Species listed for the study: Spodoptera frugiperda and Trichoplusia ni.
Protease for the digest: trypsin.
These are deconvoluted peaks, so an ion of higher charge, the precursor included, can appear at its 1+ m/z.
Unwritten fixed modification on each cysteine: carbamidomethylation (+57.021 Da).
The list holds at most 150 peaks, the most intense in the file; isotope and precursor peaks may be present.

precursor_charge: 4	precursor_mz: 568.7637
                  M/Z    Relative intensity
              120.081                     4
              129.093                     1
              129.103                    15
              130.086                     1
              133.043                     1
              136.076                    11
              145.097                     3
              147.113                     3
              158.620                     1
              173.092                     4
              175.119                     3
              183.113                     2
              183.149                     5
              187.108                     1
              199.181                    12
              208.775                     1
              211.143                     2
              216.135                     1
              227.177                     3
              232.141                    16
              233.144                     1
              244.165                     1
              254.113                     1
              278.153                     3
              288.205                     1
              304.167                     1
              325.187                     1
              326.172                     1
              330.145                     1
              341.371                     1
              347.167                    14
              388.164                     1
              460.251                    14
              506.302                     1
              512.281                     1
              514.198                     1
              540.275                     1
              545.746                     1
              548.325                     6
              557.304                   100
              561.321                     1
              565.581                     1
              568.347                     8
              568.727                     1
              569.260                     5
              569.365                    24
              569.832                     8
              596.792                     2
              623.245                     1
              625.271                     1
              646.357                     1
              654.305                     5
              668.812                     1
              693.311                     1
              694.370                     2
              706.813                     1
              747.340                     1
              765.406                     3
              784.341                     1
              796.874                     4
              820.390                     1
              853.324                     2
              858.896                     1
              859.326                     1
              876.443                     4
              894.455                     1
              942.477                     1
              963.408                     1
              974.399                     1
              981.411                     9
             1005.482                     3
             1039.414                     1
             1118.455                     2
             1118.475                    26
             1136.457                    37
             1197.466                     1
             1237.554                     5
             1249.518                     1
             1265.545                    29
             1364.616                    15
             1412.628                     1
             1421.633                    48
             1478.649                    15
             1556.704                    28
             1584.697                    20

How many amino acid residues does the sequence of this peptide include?
Peptide length = 20 residues.

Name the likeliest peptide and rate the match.
TASKDDEAYHFVGYMPIDGR
Posterior probability: 99%

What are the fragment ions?
175.12 y1 | 232.14 y2 | 347.17 y3 | 460.25 y4 | 557.30 y5 | 173.09 b2 | 981.41 b9 | 1118.48 b10 | 1265.55 b11 | 1364.62 b12 | 1421.63 b13 | 1584.70 b14 | 540.28 y5-17 | 963.41 b9-18 | 784.34 b14-17^2+ | 145.10 a2 | 1237.55 a11 | 1556.70 a14 | 183.15 internal-PI-28 | 211.14 internal-PI | 216.14 internal-SK | 304.17 internal-FVG | 326.17 internal-PID | 120.08 F immonium | 136.08 Y immonium | 233.14 y2 isotope

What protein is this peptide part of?
Ubiquitin carboxyl-terminal hydrolase (SFRICE_002402, A0A2H1VAA4, Spodoptera frugiperda), residues 154 to 173 (not unique: other genes encoding it, 2).

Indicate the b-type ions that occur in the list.
b2, b9, b10, b11, b12, b13 and b14.

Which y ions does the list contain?
y1, y2, y3, y4 and y5.